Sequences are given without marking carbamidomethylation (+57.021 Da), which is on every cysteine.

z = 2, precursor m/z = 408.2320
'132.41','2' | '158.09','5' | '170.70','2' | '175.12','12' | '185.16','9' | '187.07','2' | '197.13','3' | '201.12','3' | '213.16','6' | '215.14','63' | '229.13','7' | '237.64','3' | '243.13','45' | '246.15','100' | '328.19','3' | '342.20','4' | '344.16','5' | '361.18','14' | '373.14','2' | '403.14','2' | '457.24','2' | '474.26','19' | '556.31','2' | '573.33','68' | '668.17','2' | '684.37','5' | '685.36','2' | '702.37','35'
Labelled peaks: 175.12 y1, 246.15 y2, 361.18 y3, 474.26 y4, 237.64 y4²⁺, 573.33 y5, 702.37 y6, 243.13 b2, 342.20 b3, 158.09 y1-NH3, 229.13 y2-NH3, 344.16 y3-NH3, 457.24 y4-NH3, 556.31 y5-NH3, 684.37 y6-H2O, 215.14 a2, 185.16 internal-VL-CO, 187.07 internal-DA, 213.16 internal-VL, 328.19 internal-VLD
Putative peptide: LEVLDAR, firm
Modified residues: none
Share of listed intensity explained: 96%
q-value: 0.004
Cleavage: one end was not made by the enzyme
Stretches of unproven order: none

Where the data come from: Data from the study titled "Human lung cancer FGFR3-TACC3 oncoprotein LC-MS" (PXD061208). The sample under study is from Homo sapiens. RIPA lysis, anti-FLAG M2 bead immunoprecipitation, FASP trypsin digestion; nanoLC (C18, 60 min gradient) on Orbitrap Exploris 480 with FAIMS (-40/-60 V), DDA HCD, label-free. Digest: trypsin. Spectra from Orbitrap Exploris 480, fragmentation method HCD.